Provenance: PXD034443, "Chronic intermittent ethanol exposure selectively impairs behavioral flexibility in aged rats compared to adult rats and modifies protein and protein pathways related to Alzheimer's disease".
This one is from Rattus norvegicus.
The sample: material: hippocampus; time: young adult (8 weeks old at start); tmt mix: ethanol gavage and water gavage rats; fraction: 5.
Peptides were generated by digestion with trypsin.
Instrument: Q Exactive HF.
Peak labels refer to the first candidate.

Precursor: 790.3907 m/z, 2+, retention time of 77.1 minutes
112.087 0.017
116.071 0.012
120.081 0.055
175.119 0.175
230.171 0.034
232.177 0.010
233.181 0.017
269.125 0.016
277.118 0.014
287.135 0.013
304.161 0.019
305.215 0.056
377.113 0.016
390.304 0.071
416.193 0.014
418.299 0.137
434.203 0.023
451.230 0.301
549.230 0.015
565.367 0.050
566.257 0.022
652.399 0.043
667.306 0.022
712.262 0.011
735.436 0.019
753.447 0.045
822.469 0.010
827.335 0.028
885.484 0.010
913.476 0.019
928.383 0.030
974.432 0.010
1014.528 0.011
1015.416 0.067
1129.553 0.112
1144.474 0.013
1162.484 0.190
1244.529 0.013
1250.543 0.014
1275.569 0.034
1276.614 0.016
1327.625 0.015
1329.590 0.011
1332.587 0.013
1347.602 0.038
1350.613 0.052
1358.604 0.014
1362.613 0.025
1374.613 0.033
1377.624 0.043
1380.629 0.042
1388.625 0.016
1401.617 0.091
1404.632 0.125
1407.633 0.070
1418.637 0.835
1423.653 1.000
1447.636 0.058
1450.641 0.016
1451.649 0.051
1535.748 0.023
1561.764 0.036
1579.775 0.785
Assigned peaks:
175.119,y1 +R
304.161,y2 +E
451.230,y3 +F
566.257,y4 +D
667.306,y5 +T
827.335,y6 +C(cam)
928.383,y7 +T
1015.416,y8 +S
1162.484,y9 +F
418.299,b1 +(tmtpro)-I
565.367,b2 +F
652.399,b3 +S
753.447,b4 +T
913.476,b5 +C(cam)
1014.528,b6 +T
1129.553,b7 +D
1276.614,b8 +F
287.135,y2-NH3
434.203,y3-NH3
549.230,y4-NH3
1144.474,y9-H2O
735.436,b4-H2O
390.304,a1
885.484,a5
1579.775,p
377.113,C(cam)TD internal
112.087,Imm-R-NH3
120.081,Imm-F
305.215,whole tag
Interpretation: (tmtpro)-IFSTC(cam)TDFER 99%
Formula: C63[13C]7H107N15[15N]2O22S; Calculated mass: 1578.7673 Da; Explained intensity: 46%; Protein match: Auxilin (Dnajc6, A0A8I6AMT9); Precursor neutral mass: 1578.767 Da; Order not shown by the fragments: none